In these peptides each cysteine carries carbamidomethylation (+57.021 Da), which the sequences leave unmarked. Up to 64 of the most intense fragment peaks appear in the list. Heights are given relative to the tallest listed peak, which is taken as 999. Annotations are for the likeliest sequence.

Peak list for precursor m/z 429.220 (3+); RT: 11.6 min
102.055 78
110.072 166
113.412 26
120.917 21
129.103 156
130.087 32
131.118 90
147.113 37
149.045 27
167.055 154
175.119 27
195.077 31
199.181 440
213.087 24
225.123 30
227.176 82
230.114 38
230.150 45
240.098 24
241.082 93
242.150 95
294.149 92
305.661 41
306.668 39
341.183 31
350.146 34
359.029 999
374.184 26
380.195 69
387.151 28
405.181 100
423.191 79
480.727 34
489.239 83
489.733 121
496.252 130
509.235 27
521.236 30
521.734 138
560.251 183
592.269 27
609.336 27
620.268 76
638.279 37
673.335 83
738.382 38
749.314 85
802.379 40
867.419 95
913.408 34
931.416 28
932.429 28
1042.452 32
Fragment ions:
mz,ion
147.113,y1 +K
294.149,y2 +M(ox)
423.191,y3 +E
560.251,y4 +H
673.335,y5 +I
802.379,y6 +E
931.416,y7 +E
227.176,b2 +LL
129.103,y1-H2O
130.087,y1-NH3
230.150,y2-CH4SO
405.181,y3-H2O
496.252,y4-CH4SO
609.336,y5-CH4SO
738.382,y6-CH4SO
867.419,y7-CH4SO
913.408,y7-H2O
1042.452,y8-NH3
521.236,y8-H2O(2+)
521.734,y8-NH3(2+)
199.181,a2
380.195,int. EIH
387.151,int. QEE
509.235,int. EEIH
102.055,immonium E
110.072,immonium H
Plausible peptides:
#1 LLQEEIHEM(ox)K - firm, 99%
Share of listed intensity explained: 49%; Cleavages seen: 8 of 9; From protein: Isoform 2 of Inhibitor of nuclear factor kappa-B kinase-interacting protein (Ikbip, Q9DBZ1-2)

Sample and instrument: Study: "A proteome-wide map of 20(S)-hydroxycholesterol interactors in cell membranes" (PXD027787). Sample: Mus musculus. A biotinylated, photoreactive chemoproteomics probe mimicking the osteogenic oxysterol 20(S)-hydroxycholesterol was used to map its protein interactors in membranes of living mouse fibroblasts. Probe pulldowns with competition by 20(S)-hydroxycholesterol and related sterols were quantified by TMT multiplexing or label-free analysis. The sample was digested using trypsin. How were the ions fragmented? By HCD.